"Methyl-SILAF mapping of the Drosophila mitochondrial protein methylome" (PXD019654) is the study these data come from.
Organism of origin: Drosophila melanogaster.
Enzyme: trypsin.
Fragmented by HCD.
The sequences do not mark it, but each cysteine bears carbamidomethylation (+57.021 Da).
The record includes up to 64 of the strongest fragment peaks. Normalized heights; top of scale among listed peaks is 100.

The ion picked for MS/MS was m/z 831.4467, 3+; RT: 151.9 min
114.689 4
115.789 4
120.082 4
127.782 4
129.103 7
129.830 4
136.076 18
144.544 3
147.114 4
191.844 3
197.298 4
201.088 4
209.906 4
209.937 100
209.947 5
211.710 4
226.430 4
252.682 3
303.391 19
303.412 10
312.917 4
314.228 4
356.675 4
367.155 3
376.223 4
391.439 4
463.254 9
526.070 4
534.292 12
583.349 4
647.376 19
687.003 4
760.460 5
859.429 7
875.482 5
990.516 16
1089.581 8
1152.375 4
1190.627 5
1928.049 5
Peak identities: 147.114 y_1, 376.223 y_4, 463.254 y_5, 534.292 y_6, 647.376 y_7, 760.460 y_8, 875.482 y_9, 990.516 y_10, 1089.581 y_11, 1190.627 y_12, 129.103 a_2, 136.076 immonium Y
First choice: GVGLTLIEVAEGYTVDDIIASTGAK [probable, 90%]
Molecular formula: C110H182N26O39
Error: +5.0 ppm
Bond coverage: 10 of 24
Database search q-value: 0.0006
Observed mass: 2491.318 Da
Order taken from the database: G1-Y13, T22-A24